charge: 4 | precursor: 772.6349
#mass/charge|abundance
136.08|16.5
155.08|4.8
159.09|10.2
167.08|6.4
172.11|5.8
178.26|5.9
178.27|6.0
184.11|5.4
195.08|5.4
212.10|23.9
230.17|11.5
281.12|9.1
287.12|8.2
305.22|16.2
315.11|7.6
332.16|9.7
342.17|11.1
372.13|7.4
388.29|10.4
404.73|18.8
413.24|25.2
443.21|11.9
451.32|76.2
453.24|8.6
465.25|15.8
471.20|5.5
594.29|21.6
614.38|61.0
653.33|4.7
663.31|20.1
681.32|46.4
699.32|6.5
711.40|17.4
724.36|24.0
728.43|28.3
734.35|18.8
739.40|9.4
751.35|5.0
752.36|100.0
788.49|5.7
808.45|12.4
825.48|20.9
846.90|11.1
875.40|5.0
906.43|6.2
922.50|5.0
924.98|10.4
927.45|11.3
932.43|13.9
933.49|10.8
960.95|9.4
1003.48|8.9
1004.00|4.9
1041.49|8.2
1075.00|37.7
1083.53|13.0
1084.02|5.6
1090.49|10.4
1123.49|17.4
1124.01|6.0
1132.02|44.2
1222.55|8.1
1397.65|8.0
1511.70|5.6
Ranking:
1) [+304.2071]-C[+57.0215]ESAPGC[+57.0215]GVWQRPMIDNPNYK[+304.2071] (0.99)
Chemical formula: C121[13C]14H209N33[15N]4O39S3; Theoretical neutral mass: 3086.5022 Da; Precursor error: +2.7 ppm; Matched intensity: 76%; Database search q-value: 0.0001; Protein match: Calnexin (Canx, P35564); Taxon: Mus musculus; Neutral mass: 3086.510 Da
Marked peaks:
imm. Y: 136.08
int(PG): 155.08
imm. W: 159.09
int(NP-CO): 184.11
int(NP): 212.10
tag ion: 305.22
int(PGC[+57.0215]): 315.11
int(PGC[+57.0215]G): 372.13
y4-NH3(2+): 404.73
y4(2+): 413.24
y1: 451.32
b1: 465.25
int(PGC[+57.0215]GV): 471.20
b2: 594.29
y2: 614.38
a3: 653.33
b3-H2O: 663.31
b3: 681.32
y3-NH3: 711.40
a4: 724.36
y3: 728.43
b4-H2O: 734.35
b4: 752.36
y4-NH3: 808.45
y4: 825.48
b12(2+): 846.90
b6: 906.43
y5-NH3: 922.50
y12-NH3(2+): 924.98
y12(2+): 933.49
b14(2+): 960.95
b16(2+): 1075.00
b8: 1123.49
b17(2+): 1132.02
b9: 1222.55

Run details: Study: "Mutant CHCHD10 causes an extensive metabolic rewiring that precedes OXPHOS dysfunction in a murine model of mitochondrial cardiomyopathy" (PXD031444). Material from Mus musculus was analysed. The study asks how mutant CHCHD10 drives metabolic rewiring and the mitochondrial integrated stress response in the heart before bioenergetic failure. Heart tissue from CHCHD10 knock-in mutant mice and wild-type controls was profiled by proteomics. Sample conditions: material: heart. Proteolysis was carried out with trypsin. The spectra come from Orbitrap Fusion Lumos, and fragmentation was by HCD.